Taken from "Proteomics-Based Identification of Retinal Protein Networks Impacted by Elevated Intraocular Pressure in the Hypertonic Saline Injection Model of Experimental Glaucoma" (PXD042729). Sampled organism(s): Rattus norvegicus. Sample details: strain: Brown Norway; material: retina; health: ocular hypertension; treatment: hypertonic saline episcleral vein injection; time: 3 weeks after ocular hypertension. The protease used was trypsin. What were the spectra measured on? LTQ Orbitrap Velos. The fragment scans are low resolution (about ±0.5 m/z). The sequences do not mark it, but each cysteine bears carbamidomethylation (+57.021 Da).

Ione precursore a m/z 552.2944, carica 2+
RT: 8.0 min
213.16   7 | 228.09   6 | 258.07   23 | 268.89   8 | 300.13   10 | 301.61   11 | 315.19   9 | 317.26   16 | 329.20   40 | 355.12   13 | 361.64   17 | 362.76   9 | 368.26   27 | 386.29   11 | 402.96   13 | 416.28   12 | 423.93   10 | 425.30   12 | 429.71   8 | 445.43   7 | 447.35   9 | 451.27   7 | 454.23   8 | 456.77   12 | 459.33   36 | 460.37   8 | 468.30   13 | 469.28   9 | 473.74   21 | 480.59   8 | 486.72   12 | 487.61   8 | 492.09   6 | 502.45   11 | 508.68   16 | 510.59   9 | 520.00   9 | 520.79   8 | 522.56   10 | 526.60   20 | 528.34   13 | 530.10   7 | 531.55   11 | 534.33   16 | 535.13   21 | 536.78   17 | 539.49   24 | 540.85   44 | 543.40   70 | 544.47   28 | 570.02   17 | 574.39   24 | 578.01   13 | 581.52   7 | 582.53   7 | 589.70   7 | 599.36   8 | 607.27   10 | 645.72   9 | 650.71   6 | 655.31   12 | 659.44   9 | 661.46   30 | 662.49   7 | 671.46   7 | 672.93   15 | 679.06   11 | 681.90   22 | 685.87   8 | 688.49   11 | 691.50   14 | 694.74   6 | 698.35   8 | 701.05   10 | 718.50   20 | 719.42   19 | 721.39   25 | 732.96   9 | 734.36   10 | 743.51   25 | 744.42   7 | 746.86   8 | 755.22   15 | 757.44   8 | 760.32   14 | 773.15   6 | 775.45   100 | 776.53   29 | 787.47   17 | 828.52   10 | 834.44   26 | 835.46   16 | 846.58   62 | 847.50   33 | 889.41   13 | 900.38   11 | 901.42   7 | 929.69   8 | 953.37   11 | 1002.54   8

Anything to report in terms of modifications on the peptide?
None to report.

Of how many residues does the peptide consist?
Residue count: 13.

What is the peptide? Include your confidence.
* TGVAGGSSAVAAR: very high

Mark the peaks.
258.07 -> b3, 317.26 -> y3, 329.20 -> b4, 368.26 -> b5-H2O, 386.29 -> b5, 416.28 -> y4, 423.93 -> y10^2, 425.30 -> b6-H2O, 543.40 -> precursor-H2O^2, 574.39 -> y6, 599.36 -> b8-H2O, 661.46 -> y7, 662.49 -> y7 13C, 718.50 -> y8, 757.44 -> y9-H2O, 775.45 -> y9, 776.53 -> y9 13C, 787.47 -> b10, 828.52 -> y10-H2O, 846.58 -> y10, 847.50 -> y10 13C, 1002.54 -> y12